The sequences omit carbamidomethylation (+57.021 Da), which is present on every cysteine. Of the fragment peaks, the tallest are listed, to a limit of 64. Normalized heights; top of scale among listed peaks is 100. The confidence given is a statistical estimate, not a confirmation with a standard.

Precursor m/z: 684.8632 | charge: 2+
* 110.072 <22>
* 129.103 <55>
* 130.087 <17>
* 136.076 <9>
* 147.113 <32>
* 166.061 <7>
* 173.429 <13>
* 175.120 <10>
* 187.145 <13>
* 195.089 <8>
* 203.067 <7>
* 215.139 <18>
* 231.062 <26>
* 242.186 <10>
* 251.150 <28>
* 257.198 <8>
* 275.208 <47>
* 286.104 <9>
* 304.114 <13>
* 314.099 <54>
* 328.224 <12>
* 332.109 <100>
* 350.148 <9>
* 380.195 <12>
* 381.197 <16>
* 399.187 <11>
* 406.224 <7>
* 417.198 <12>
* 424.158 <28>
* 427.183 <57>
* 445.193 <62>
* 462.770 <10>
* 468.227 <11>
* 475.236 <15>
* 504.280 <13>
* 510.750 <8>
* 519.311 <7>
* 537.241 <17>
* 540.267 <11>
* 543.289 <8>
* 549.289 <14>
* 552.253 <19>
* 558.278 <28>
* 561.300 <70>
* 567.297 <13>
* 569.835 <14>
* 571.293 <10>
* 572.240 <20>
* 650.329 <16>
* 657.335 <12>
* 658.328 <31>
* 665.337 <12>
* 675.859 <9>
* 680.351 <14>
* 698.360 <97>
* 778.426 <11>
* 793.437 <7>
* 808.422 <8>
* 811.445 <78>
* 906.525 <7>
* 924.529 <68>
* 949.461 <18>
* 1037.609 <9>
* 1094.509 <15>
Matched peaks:
y1 147.11
y2 275.21
y5 504.28
y6 561.30
y7 698.36
y8 811.45
y8++ 406.22
y9 924.53
y9++ 462.77
y10 1037.61
y10++ 519.31
y11++ 569.84
b2 231.06
b3 332.11
b4 445.19
b5 558.28
b7 808.42
b11 1094.51
y1-H2O 129.10
y1-NH3 130.09
y2-H2O 257.20
y6-H2O 543.29
y7-H2O 680.35
y8-H2O 793.44
y9-H2O 906.53
b3-H2O 314.10
b4-H2O 427.18
b5-H2O 540.27
a2 203.07
a3 304.11
a4 417.20
precursor-H2O++ 675.86
int. TI-CO 187.15
int. HG 195.09
int. TI 215.14
int. LH 251.15
int. TII 328.22
immonium H 110.07
Candidate: DDTIILHGGGDKK
Confidence: 0.99
PTMs: none
Formula: C58H97N17O21
Monoisotopic mass: 1367.7045 Da
Precursor error: +5.4 ppm
Bond coverage: 9 of 12
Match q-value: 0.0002
Neutral mass: 1367.712 Da
Residues the ladder does not order: G9-D11

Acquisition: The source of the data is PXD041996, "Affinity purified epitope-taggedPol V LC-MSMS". Sample organism: Arabidopsis thaliana. Conditions of this sample: strain: T87 cell line; material: cultured cells; genotype: stably expressing 3xFLAG-10xHis-NRPE1 and GFP; extract: anti-FLAG affinity purified Pol V complex; medium: JPL3 medium. Proteolytic enzyme: trypsin. MS instrument: Q Exactive | fragmentation: HCD.